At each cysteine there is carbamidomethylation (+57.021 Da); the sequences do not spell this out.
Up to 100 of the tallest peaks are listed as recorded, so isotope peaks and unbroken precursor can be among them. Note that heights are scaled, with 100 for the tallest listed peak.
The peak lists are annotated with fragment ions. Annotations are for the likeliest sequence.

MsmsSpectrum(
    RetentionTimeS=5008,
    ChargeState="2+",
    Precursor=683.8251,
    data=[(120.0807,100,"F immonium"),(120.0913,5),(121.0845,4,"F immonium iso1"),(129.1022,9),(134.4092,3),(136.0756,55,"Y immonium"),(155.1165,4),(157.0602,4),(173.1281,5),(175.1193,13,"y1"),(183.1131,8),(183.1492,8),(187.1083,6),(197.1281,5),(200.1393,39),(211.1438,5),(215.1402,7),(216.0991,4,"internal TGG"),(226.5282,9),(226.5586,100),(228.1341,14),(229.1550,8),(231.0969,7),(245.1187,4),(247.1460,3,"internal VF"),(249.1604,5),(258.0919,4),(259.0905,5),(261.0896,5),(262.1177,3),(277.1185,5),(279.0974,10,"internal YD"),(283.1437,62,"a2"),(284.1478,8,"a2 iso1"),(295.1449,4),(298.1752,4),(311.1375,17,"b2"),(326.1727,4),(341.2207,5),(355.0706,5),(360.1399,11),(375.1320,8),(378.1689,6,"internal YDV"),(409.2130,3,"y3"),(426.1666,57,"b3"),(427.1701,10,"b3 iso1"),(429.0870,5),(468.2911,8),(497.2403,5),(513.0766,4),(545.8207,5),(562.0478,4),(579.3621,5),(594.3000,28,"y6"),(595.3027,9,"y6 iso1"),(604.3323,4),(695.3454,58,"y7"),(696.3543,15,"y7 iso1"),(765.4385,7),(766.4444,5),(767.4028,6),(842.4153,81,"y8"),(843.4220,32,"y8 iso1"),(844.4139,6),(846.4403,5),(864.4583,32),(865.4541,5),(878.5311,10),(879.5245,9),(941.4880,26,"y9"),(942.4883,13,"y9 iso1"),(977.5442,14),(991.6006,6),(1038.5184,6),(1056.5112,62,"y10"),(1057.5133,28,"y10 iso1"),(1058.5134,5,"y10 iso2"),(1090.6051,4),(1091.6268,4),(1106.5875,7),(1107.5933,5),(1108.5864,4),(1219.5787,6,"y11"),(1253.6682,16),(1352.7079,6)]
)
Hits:
  FYDVFTGGAFSR: 0.99
Elemental formula: C65H87N15O18
Calculated mass: 1365.6354 Da
Cleavages seen: 8 of 11
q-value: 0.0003
Neutral mass: 1365.636 Da
Order taken from the database: G7-A9, F10-S11

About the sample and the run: The biological source of the sample is Fervidobacterium changbaicum. Recorded for this sample: strain: CBS-1; genome: CP026721. The proteins had been digested by trypsin. MS used: Orbitrap Exploris 480.